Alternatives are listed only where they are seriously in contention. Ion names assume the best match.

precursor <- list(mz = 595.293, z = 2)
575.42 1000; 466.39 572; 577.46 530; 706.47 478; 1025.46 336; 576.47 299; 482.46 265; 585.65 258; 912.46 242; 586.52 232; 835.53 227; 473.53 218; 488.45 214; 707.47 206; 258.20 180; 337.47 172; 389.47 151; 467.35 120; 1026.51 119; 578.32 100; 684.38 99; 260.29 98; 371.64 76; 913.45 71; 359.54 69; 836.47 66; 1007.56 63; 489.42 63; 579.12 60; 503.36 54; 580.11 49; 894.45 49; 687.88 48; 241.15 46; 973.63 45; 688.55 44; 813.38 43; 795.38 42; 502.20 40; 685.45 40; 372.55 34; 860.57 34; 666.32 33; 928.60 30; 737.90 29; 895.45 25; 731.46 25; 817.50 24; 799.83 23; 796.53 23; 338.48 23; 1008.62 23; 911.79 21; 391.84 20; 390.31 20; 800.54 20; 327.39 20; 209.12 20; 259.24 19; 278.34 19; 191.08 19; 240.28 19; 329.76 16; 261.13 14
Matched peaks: 260.29 = y2, 488.45 = y4, 575.42 = y5, 706.47 = y6, 835.53 = y7, 482.46 = y8^2+, 688.55 = y6-H2O, 817.50 = y7-H2O, 473.53 = y8-H2O^2+, 466.39 = b4-H2O, 684.38 = b6-H2O, 813.38 = b7-H2O, 912.46 = b8-H2O, 1025.46 = b9-H2O, 489.42 = y4 M+1, 576.47 = y5 M+1, 707.47 = y6 M+1, 836.47 = y7 M+1
Peptide matches:
1. EPQEMSEVIK	99%
Mods: none; Calculated monoisotopic mass: 1188.5696 Da; Intensity explained: 59%; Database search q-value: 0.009; Species: Synechocystis sp.; Measured neutral mass: 1188.571 Da; Order not shown by the fragments: E1-P2, E7-V8, I9-K10

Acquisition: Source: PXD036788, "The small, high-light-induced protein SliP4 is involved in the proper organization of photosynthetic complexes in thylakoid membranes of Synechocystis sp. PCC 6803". In terms of species, the sample is from Synechocystis sp. PCC 6803. Cleaved with trypsin. The data come from LTQ Orbitrap Velos. Expect fragment mass errors of up to 0.5 m/z.